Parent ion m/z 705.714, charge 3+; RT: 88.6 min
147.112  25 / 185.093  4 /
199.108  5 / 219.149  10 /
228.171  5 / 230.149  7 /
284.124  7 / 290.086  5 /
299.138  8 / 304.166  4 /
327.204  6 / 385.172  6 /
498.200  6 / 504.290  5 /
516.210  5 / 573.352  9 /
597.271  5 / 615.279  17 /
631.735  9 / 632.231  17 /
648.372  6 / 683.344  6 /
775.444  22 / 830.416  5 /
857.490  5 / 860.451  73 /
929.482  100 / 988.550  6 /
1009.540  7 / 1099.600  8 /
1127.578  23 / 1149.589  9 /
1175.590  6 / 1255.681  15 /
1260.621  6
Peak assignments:
147.11 → y1
648.37 → y6
860.45 → y8
988.55 → y9
304.17 → b3
573.35 → b5
929.48 → b9
1127.58 → b11
1255.68 → b12
228.17 → y2-H2O
219.15 → a2
199.11 → int. PT
230.15 → int. TK
284.12 → int. PDA
327.20 → int. PTK
385.17 → int. PDAT
516.21 → int. PDATM
615.28 → int. PDATMV
First choice: VFGIRPGSDPTKPDATMVVK
Conf.: probable
Formula: C94H155N25O28S
Monoisotopic mass: 2114.1194 Da
Intensity explained: 71%
Cleavages seen: 7 of 19
Order taken from the database: V1-G3, I4-R5, P6-D9, P10-T11, P13-D14, A15-V19

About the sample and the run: Proteins were cut into peptides with trypsin. Mass spectrometer used: Q Exactive Plus.